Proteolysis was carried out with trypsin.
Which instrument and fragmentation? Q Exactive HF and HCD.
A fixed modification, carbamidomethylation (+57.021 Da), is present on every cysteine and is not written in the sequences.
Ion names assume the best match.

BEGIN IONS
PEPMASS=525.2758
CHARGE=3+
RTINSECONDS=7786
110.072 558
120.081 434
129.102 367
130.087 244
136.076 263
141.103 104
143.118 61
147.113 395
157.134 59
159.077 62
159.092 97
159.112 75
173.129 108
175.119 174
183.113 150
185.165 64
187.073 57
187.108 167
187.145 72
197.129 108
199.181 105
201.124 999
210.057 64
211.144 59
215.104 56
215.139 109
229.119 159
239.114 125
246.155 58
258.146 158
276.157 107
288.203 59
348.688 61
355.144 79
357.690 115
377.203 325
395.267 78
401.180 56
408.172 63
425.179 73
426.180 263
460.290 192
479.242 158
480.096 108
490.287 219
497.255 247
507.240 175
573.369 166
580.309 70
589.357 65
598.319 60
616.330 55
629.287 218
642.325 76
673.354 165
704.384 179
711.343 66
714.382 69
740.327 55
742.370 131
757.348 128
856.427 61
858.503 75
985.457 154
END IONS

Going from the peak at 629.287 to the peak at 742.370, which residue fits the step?
The distance between the peaks is 113.083, which fits the residue mass of leucine or isoleucine (L/I), 113.084.

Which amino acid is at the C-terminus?
Lysine, K.

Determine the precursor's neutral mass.
1572.806 Da, found by subtracting 1.00728 from the m/z and multiplying the difference by 3.

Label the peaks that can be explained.
147.113 y1, 276.157 y2, 377.203 y3, 490.287 y4, 589.357 y5, 704.384 y6, 673.354 y11(2+), 229.119 b2, 629.287 b5, 742.370 b6, 985.457 b8, 129.102 y1-18, 130.087 y1-17, 258.146 y2-18, 201.124 a2, 714.382 a6, 401.180 int. ERD

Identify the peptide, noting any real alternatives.
DLERDLQDVITEK
Confidence in the match: 99%

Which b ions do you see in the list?
b2, b5, b6 and b8.

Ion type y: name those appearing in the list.
y1, y2, y3, y4, y5, y6 and y11.

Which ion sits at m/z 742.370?
The annotation at m/z 742.370 is b6, which stands for the first 6 residues (DLERDL), charge 1+.

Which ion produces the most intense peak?
It is a2 at m/z 201.124: the first 2 residues (DL), charge 1+, minus CO.